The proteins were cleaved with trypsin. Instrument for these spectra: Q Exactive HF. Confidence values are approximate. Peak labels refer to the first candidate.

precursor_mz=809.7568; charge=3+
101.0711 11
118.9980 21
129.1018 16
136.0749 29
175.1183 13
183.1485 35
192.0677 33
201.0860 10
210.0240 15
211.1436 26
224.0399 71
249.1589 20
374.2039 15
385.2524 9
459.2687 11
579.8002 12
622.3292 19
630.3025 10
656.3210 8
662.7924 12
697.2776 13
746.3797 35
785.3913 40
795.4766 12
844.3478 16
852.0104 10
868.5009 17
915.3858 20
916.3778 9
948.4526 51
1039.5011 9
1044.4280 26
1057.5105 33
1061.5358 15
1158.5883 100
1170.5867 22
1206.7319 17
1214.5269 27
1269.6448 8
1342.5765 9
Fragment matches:
  175.1183 y1
  459.2687 y4
  622.3292 y5
  785.3913 y6
  948.4526 y7
  1061.5358 y8
  1158.5883 y9
  579.8002 y9^2
  201.0860 b2
  656.3210 b6
  1057.5105 b10
  1170.5867 b11
  1039.5011 b10-18
  183.1485 int(PL-28)
  211.1436 int(PL)
  374.2039 int(PLY)
  101.0711 Q immonium
  136.0749 Y immonium
Suggested sequence: AEVQLDKDSAIVPLYYYVNAR
Conf.: secure
Modified residues: none
Formula: C111H171N27O34
Mass error: +0.2 ppm
Neutral mass: 2426.249 Da
Stretches of unproven order: A1-E2, V3-D6, K7-A10, V18-A20